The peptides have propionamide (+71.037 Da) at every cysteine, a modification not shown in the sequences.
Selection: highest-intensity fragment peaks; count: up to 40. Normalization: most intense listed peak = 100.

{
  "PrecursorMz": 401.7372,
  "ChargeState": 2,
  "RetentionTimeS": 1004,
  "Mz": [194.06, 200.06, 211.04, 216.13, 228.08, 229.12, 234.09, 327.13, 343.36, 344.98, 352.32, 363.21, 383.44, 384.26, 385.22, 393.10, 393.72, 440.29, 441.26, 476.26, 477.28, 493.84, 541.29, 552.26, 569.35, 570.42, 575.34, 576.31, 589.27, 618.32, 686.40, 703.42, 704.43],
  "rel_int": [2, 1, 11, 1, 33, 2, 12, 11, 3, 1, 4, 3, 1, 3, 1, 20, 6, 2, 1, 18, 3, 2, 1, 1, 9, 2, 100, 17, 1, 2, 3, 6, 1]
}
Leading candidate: VQVLESK - 99%
Mods: none; Molecular formula: C35H63N9O12; Calculated mass: 801.4596 Da; Precursor mass error: +0.3 ppm; Intensity explained: 83%; Bond coverage: 5 of 6
Assigned peaks:
  575.34 y5+
  228.08 b2+
  476.26 y4+
  576.31 y5+ isotope
  234.09 y2+
  327.13 b3+
  211.04 b2-NH3+
  569.35 b5+
  703.42 y6+
  352.32 y6++
  363.21 y3+
  343.36 y6-H2O++
  477.28 y4+ isotope
  686.40 y6-NH3+
  570.42 b5+ isotope
  440.29 b4+
  704.43 y6+ isotope

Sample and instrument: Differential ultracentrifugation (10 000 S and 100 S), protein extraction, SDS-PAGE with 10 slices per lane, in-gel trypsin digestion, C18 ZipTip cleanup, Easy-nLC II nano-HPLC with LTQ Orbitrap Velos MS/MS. Conditions of this sample: run type: fraction series; organism: Methanosaeta and Candidatus Velamenicoccus archaeovorus (enrichment culture); material: cells; medium: methanogenic medium with limonene as carbon source; fraction: gel slice 10. Digestion protease: trypsin. Which instrument and fragmentation? LTQ Orbitrap Velos and CID. Fragment masses are of low resolution, good to about 0.5 m/z.